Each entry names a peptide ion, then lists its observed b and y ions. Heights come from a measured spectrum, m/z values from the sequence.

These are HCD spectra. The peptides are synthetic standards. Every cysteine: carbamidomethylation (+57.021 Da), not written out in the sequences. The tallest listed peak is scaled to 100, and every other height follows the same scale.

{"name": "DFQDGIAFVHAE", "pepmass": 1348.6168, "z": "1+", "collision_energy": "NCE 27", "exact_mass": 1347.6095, "mzs": [356.156, 391.161, 455.225, 506.188, 563.210, 602.293, 673.330, 676.294, 747.331, 786.414, 843.436, 894.399, 958.463, 993.468, 1086.521, 1130.526, 1201.564, 1233.590], "intensities": [100, 8, 43, 5, 19, 32, 41, 22, 36, 4, 47, 30, 12, 27, 6, 61, 42, 16], "assignment": ["y3", "b3", "y4", "b4", "b5", "y5", "y6", "b6", "b7", "y7", "y8", "b8", "y9", "b9", "y10", "b10", "b11", "y11"]}

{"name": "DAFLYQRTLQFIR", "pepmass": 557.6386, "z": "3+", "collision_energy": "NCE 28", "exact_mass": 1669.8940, "mzs": [175.119, 187.071, 334.140, 435.271, 447.224, 467.285, 531.314, 563.330, 612.846, 669.388, 742.922, 778.441], "intensities": [2, 11, 18, 2, 3, 3, 17, 7, 100, 78, 59, 1], "assignment": ["y1", "b2", "b3", "y3", "b4", "y7^2", "y8^2", "y4", "y9^2", "y10^2", "y11^2", "y12^2"]}

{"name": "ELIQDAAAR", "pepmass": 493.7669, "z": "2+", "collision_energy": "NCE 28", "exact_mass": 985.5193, "mzs": [175.119, 243.134, 246.156, 316.162, 317.193, 356.218, 372.704, 388.230, 429.246, 503.257, 631.316, 744.400, 857.484], "intensities": [8, 34, 7, 9, 9, 4, 23, 19, 3, 59, 100, 47, 2], "assignment": ["y1", "b2", "y2", "y6^2", "y3", "b3", "y7^2", "y4", "y8^2", "y5", "y6", "y7", "y8"]}

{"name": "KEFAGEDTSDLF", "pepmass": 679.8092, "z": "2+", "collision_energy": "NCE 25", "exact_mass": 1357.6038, "mzs": [166.086, 258.145, 279.170, 405.213, 439.698, 476.250, 533.272, 540.728, 597.270, 662.314, 777.341, 878.389, 883.368, 954.405, 965.421, 1080.448, 1193.532], "intensities": [43, 2, 17, 5, 5, 9, 3, 24, 8, 12, 8, 7, 1, 1, 6, 100, 43], "assignment": ["y1", "b2", "y2", "b3", "b8^2", "b4", "b5", "b10^2", "b11^2", "b6", "b7", "b8", "y8", "y9", "b9", "b10", "b11"]}

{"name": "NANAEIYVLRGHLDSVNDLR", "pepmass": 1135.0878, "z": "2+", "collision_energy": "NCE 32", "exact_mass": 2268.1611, "mzs": [175.119, 186.087, 288.203, 300.130, 371.167, 403.230, 500.210, 613.294, 703.373, 726.391, 776.357, 783.905, 818.400, 828.944, 885.487, 931.484, 985.526, 991.490, 1048.032, 1068.543, 1125.565, 1144.611, 1451.775, 1566.802, 1752.903, 1866.946, 1981.973], "intensities": [17, 5, 100, 3, 5, 2, 3, 3, 54, 3, 3, 2, 4, 2, 9, 4, 3, 4, 2, 5, 13, 4, 4, 36, 4, 3, 32], "assignment": ["y1", "b2", "y2", "b3", "b4", "y3", "b5", "b6", "y6", "b13^2", "b7", "b14^2", "y7", "y14^2", "y15^2", "y8", "y17^2", "b18^2", "b19^2", "y9", "y10", "b10", "b13", "b14", "b16", "b17", "b18"]}

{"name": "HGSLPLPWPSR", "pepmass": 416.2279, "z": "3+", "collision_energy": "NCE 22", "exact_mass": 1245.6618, "mzs": [175.119, 180.106, 195.088, 246.632, 282.120, 303.174, 321.672, 351.700, 359.204, 395.204, 492.257, 493.266, 545.283, 605.341, 642.336, 755.420], "intensities": [2, 2, 1, 26, 2, 2, 61, 8, 47, 91, 5, 1, 15, 54, 100, 1], "assignment": ["y1", "y3^2", "b2", "b5^2", "b3", "b6^2", "y5^2", "b7^2", "y3", "b4", "b5", "b9^2", "y4", "b6", "y5", "y6"]}

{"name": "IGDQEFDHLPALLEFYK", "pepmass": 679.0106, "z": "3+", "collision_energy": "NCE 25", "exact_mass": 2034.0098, "mzs": [147.113, 171.113, 286.140, 310.176, 414.198, 457.245, 471.701, 490.776, 528.243, 543.241, 547.318, 576.770, 586.287, 612.288, 615.848, 668.830, 699.371, 746.895, 789.894, 805.336, 811.417, 812.455, 875.446, 883.492, 932.959, 942.395, 961.470, 980.545, 1055.479, 1093.629], "intensities": [3, 16, 8, 5, 5, 6, 48, 68, 39, 3, 5, 2, 6, 6, 3, 5, 10, 10, 2, 3, 11, 6, 10, 6, 31, 23, 100, 66, 13, 3], "assignment": ["y1", "b2", "b3", "y2", "b4", "y3", "b8^2", "y8^2", "b9^2", "b5", "y9^2", "b10^2", "y4", "b11^2", "y10^2", "b12^2", "y5", "y12^2", "b14^2", "b7", "y13^2", "y6", "y14^2", "y7", "y15^2", "b8", "y16^2", "y8", "b9", "y9"]}

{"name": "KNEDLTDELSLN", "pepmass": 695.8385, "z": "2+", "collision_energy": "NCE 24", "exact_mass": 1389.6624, "mzs": [133.061, 246.145, 333.177, 372.188, 446.261, 473.212, 487.215, 529.754, 573.270, 575.304, 600.299, 629.812, 690.330, 701.346, 791.378, 816.373, 904.462, 945.416, 1058.500, 1145.532, 1258.616], "intensities": [100, 71, 38, 5, 12, 15, 8, 16, 40, 3, 25, 10, 6, 20, 10, 17, 2, 37, 61, 66, 37], "assignment": ["y1", "y2", "y3", "b3", "y4", "b8^2", "b4", "b9^2", "b10^2", "y5", "b5", "b11^2", "y6", "b6", "y7", "b7", "y8", "b8", "b9", "b10", "b11"]}